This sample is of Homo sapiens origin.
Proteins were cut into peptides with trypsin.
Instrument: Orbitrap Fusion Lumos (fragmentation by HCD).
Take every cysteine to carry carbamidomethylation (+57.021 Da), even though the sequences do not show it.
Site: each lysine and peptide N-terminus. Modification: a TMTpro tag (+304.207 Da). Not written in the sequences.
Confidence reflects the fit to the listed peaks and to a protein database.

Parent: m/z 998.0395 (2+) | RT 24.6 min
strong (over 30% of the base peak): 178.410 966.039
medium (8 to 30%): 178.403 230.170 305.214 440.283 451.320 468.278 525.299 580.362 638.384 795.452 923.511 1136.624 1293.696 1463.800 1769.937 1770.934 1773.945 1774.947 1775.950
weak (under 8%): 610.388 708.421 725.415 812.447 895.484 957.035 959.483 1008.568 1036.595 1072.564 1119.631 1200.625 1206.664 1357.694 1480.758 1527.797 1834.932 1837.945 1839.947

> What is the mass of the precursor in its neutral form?
With 1.00728 as the proton mass, (m/z − 1.00728) × 2 = 1994.064 Da.

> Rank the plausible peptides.
YGISSM(+15.99)IQSQEK
P(correct): 0.99
Alternatives: none

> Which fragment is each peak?
mz,ion
966.039,prec-64^2
795.452,y_4
468.278,b_1
451.320,y_1
638.384,b_3
1293.696,y_9-64
923.511,y_5
525.299,b_2
1463.800,y_11-64
580.362,y_2
305.214,cleaved tag
440.283,a_1
1136.624,b_8-64
610.388,a_3
1008.568,b_7-64
725.415,b_4
895.484,b_6-64
708.421,y_3
1200.625,b_8
1036.595,y_6
812.447,b_5
1072.564,b_7
1119.631,y_7-64
959.483,b_6
1206.664,y_8-64
1480.758,b_11-64
1357.694,y_9
1527.797,y_11

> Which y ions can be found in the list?
y1, y2, y3, y4, y5, y6, y9 and y11.